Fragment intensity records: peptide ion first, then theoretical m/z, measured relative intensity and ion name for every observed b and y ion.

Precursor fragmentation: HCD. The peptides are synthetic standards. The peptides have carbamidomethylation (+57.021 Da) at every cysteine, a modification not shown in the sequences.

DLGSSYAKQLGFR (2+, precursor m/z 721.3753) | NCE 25
175.119: I = 130 (y1)
229.118: I = 160 (b2)
286.140: I = 220 (b3)
322.187: I = 30 (y2)
373.172: I = 110 (b4)
379.209: I = 210 (y3)
491.777: I = 60 (y8++)
492.293: I = 170 (y4)
535.293: I = 200 (y9++)
578.809: I = 290 (y10++)
607.320: I = 999 (y11++)
620.352: I = 300 (y5)
623.267: I = 80 (b6)
663.862: I = 859 (y12++)
694.304: I = 100 (b7)
748.446: I = 300 (y6)
819.484: I = 370 (y7)
822.399: I = 50 (b8)
950.458: I = 110 (b9)
982.547: I = 210 (y8)
1063.542: I = 70 (b10)
1069.579: I = 220 (y9)
1156.611: I = 50 (y10)
1213.632: I = 190 (y11)

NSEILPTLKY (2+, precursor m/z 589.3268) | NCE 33
182.081: I = 70 (y1)
202.082: I = 819 (b2)
310.176: I = 470 (y2)
311.184: I = 110 (y5++)
331.125: I = 739 (b3)
367.726: I = 20 (y6++)
423.260: I = 150 (y3)
424.268: I = 20 (y7++)
444.209: I = 240 (b4)
524.308: I = 60 (y4)
557.293: I = 40 (b5)
621.361: I = 999 (y5)
734.445: I = 370 (y6)
847.529: I = 200 (y7)
976.571: I = 150 (y8)
1063.603: I = 40 (y9)

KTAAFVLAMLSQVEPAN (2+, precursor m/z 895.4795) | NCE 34
133.061: I = 60 (y1)
204.098: I = 130 (y2)
301.151: I = 999 (y3)
372.224: I = 30 (b4)
401.745: I = 40 (b8++)
430.193: I = 50 (y4)
467.265: I = 20 (b9++)
519.293: I = 50 (b5)
523.807: I = 20 (b10++)
567.323: I = 20 (b11++)
618.361: I = 110 (b6)
731.445: I = 140 (b7)
802.482: I = 170 (b8)
933.523: I = 230 (b9)
1046.607: I = 140 (b10)
1133.639: I = 60 (b11)
1261.697: I = 80 (b12)
1360.766: I = 30 (b13)
1489.808: I = 40 (b14)

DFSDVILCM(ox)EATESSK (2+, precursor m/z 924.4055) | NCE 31
147.113: I = 80 (y1)
234.145: I = 130 (y2)
263.103: I = 579 (b2)
321.177: I = 270 (y3)
350.135: I = 220 (b3)
450.219: I = 140 (y4)
465.162: I = 809 (b4)
529.710: I = 30 (y9++)
551.267: I = 320 (y5)
564.230: I = 719 (b5)
586.252: I = 50 (y10++)
622.304: I = 250 (y6)
642.794: I = 30 (y11++)
677.314: I = 280 (b6)
751.347: I = 180 (y7)
790.398: I = 50 (b7)
898.382: I = 250 (y8)
950.429: I = 40 (b8)
1058.413: I = 719 (y9)
1171.497: I = 999 (y10)
1284.581: I = 599 (y11)
1383.649: I = 100 (y12)
1498.676: I = 60 (y13)
1585.708: I = 50 (y14)

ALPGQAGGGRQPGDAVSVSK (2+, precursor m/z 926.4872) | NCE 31
147.113: I = 24 (y1)
185.128: I = 12 (b2)
234.145: I = 110 (y2)
333.213: I = 37 (y3)
420.245: I = 97 (y4)
519.314: I = 12 (y5)
590.351: I = 73 (y6)
667.334: I = 24 (b15++)
693.360: I = 12 (y15++)
716.868: I = 12 (b16++)
757.390: I = 24 (y16++)
760.384: I = 24 (b17++)
834.427: I = 999 (y18++)
859.452: I = 37 (y9)
890.969: I = 37 (y19++)
993.522: I = 24 (b11)
1262.624: I = 73 (b14)
1314.676: I = 49 (y14)
1333.661: I = 12 (b15)
1385.713: I = 37 (y15)
1432.729: I = 49 (b16)
1519.761: I = 24 (b17)
1570.793: I = 24 (y17)
1618.830: I = 37 (b18)
1667.846: I = 37 (y18)

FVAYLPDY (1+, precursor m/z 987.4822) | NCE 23
247.144: I = 30 (b2)
297.108: I = 20 (y2)
318.181: I = 120 (b3)
394.161: I = 859 (y3)
481.245: I = 480 (b4)
507.245: I = 280 (y4)
594.329: I = 999 (b5)
670.308: I = 70 (y5)
691.381: I = 30 (b6)
741.345: I = 40 (y6)
806.408: I = 20 (b7)

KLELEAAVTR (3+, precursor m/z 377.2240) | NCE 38
175.119: I = 769 (y1)
188.121: I = 20 (y3++)
242.186: I = 110 (b2)
276.167: I = 899 (y2)
371.229: I = 250 (b3)
375.235: I = 999 (y3)
446.272: I = 769 (y4)
484.313: I = 260 (b4)
517.309: I = 470 (y5)
613.356: I = 100 (b5)
646.352: I = 30 (y6)
684.393: I = 50 (b6)
755.430: I = 10 (b7)

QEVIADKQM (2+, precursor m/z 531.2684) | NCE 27
150.058: I = 250 (y1)
258.108: I = 440 (b2)
278.117: I = 200 (y2)
353.184: I = 100 (y6++)
357.177: I = 320 (b3)
406.212: I = 140 (y3)
456.743: I = 160 (b8++)
521.239: I = 300 (y4)
592.276: I = 999 (y5)
705.360: I = 609 (y6)
784.420: I = 140 (b7)
804.428: I = 390 (y7)
933.471: I = 60 (y8)

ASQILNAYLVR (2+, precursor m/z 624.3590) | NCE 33
159.076: I = 50 (b2)
175.119: I = 140 (y1)
274.187: I = 70 (y2)
287.135: I = 310 (b3)
387.271: I = 110 (y3)
400.219: I = 160 (b4)
513.303: I = 30 (b5)
550.335: I = 180 (y4)
621.372: I = 200 (y5)
698.383: I = 20 (b7)
735.415: I = 689 (y6)
848.499: I = 999 (y7)
961.583: I = 460 (y8)
1073.599: I = 20 (b10)
1089.641: I = 40 (y9)